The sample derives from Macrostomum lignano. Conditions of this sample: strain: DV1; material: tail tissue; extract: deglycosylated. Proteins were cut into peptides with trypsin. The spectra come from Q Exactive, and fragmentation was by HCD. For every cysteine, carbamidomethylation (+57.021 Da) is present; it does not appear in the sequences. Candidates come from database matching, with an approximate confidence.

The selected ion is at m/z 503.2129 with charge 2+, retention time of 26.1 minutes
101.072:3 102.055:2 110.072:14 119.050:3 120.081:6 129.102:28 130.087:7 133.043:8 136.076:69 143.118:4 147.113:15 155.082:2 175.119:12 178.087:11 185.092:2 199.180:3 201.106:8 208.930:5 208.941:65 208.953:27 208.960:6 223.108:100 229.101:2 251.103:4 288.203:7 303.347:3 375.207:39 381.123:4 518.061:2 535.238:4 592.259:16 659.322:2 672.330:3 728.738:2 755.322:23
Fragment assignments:
- 147.113: y1
- 375.207: y3
- 535.238: y4
- 592.259: y5
- 755.322: y6
- 251.103: b2
- 129.102: y1-H2O
- 130.087: y1-NH3
- 223.108: a2
- 201.106: internal PM-CO
- 229.101: internal PM
- 381.123: internal YGC
- 133.043: immonium C(cam)
- 136.076: immonium Y
What it could be:
1. SYYGCPMK, 0.99
Modifications: only the fixed ones
Elemental formula: C44H64N10O13S2
Calculated mass: 1004.4096 Da
Precursor error: +1.7 ppm
Matched intensity: 64%
Bond coverage: 5 of 7
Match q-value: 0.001